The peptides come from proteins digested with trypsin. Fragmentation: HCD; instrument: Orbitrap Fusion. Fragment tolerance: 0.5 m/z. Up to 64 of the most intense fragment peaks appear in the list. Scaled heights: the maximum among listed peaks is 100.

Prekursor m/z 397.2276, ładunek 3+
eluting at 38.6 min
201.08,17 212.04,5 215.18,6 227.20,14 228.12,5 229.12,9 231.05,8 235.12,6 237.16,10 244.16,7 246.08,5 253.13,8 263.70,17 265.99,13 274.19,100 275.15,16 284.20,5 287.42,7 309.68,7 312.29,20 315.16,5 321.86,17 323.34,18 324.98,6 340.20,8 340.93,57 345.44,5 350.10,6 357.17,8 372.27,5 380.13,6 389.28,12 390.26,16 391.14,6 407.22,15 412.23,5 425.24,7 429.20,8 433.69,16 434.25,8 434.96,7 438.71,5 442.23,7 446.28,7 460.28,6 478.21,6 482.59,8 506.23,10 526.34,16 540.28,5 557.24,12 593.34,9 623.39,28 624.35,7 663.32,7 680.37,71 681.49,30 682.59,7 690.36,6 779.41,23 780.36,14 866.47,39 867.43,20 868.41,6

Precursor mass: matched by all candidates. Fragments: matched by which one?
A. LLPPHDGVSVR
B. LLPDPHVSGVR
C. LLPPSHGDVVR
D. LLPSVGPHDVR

D, that is, LLPSVGPHDVR. Number of matched b and y ions: 7 for A, 5 for B, 8 for C and 14 for D.

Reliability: 99%
Peak identities: 227.20 = b2, 263.70 = y4^2, 274.19 = y2, 312.29 = y5^2, 340.93 = y6^2, 389.28 = y3, 390.26 = y7^2, 433.69 = y8^2, 526.34 = y4, 623.39 = y5, 624.35 = y5 iso1, 663.32 = y6-17, 680.37 = y6, 681.49 = y6 iso1, 779.41 = y7, 780.36 = y7 iso1, 866.47 = y8, 867.43 = y8 iso1